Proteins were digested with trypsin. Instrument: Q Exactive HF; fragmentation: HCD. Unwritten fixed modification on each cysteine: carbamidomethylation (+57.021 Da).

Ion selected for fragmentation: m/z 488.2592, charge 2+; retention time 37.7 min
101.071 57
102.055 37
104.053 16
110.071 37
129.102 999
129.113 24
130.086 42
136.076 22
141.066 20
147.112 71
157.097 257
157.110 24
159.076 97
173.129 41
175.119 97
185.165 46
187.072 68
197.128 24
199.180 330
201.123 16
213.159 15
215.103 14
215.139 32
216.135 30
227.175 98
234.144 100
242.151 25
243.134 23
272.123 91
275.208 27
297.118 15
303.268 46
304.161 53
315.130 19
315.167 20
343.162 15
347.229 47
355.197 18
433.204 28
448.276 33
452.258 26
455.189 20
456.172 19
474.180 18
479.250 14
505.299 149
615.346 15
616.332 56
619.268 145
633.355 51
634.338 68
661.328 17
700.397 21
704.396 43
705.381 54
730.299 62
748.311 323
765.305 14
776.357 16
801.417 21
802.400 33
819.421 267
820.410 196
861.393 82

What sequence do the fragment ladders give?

The precursor m/z of 488.2592 at charge 2+ translates to a neutral mass of 974.504 Da.

y ions in order from the C-terminus, measured from water plus a proton (19.018):
y1 147.112: +128.094 = K
y2 234.144: +87.032 = S
y3 347.229: +113.085 = L/I
y4 448.276: +101.047 = T
y5 505.299: +57.023 = G
y6 633.355: +128.056 = Q
y7 704.396: +71.041 = A
y8 819.421: +115.025 = D
Whole peptide (MH+) minus the last y ion: 156.09 = perhaps R, or G + V (order unknown)

b ions, from the N-terminus, starting at a proton (1.007):
b? 157.097: +156.090 = perhaps R, or G + V (order unknown)
b? 272.123: +115.026 = D
b? 343.162: +71.039 = A

What the steps support is [156.090]DAQGTLSK; they leave the rest open. Read L as L or I.

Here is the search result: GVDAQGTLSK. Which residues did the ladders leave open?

156.090: GV, 156.090 by calculation
Its calculated mass is 974.503 Da, and the precursor gives 974.504.

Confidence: very high
What each peak is:
101.071 imm(Q)
129.102 a2
130.086 y1-17
141.066 GT-18 internal
147.112 y1
157.097 b2
159.076 GT internal
173.129 LS-28 internal
187.072 DA internal
197.128 TL-18 internal
201.123 LS internal
215.103 VD internal
215.139 TL internal
216.135 y2-18
234.144 y2
272.123 b3
315.130 DAQ internal
315.167 a4
343.162 b4
347.229 y3
448.276 y4
479.250 precursor-18^2+
505.299 y5
615.346 y6-18
616.332 y6-17
633.355 y6
704.396 y7
801.417 y8-18
802.400 y8-17
819.421 y8
Further peaks fit a co-eluting peptide: LLEGEEER/2 at m/z 487.74, with y1 175.119, b2 227.175, y2 304.161, y3 433.204, y5 619.268, y6 748.311, y7 861.393